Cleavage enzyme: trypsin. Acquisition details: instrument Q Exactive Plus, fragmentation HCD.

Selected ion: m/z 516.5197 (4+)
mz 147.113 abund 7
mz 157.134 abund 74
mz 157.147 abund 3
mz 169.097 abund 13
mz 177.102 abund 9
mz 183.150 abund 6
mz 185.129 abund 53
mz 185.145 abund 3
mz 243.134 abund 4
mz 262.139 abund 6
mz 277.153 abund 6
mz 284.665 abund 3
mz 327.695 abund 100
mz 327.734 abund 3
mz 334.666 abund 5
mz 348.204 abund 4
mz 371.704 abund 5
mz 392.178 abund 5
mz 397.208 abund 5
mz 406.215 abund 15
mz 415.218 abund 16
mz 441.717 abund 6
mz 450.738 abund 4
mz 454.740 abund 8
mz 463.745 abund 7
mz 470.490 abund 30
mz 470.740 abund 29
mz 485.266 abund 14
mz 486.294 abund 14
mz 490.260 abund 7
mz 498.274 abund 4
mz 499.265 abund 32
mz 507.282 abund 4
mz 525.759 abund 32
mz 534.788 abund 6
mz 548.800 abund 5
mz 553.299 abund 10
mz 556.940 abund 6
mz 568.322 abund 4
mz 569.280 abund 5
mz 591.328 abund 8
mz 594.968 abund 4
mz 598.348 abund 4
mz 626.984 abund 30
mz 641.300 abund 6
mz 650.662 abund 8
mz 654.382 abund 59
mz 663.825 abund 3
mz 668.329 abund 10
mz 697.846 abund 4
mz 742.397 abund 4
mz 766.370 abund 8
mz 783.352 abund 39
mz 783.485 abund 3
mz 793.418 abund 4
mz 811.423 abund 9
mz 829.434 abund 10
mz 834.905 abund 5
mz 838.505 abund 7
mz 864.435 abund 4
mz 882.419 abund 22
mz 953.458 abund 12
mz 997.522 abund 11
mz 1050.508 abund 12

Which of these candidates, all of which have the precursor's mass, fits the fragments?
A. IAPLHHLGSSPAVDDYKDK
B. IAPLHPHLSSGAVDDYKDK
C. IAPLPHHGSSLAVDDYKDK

The answer is IAPLHHLGSSPAVDDYKDK, option A.

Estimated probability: 99%
What each peak is: y1 at 147.113, a2 at 157.134, int(AP) at 169.097, b2 at 185.129, y2 at 262.139, y4^2 at 277.153, y5^2 at 334.666, int(PLH) at 348.204, y6^2 at 392.178, y7^2 at 441.717, y17^4 at 470.490, y17^4+i at 470.740, int(PLHH) at 485.266, b10-H2O^2 at 498.274, b10^2 at 507.282, y9^2 at 525.759, y4 at 553.299, y15^3 at 556.940, y10^2 at 569.280, b12^2 at 591.328, int(PLHHL) at 598.348, y17^3 at 626.984, y12^2 at 641.300, y18^3 at 650.662, y5 at 668.329, y13^2 at 697.846, y14^2 at 766.370, y6 at 783.352, y15^2 at 834.905, y7 at 882.419, y8 at 953.458, y9 at 1050.508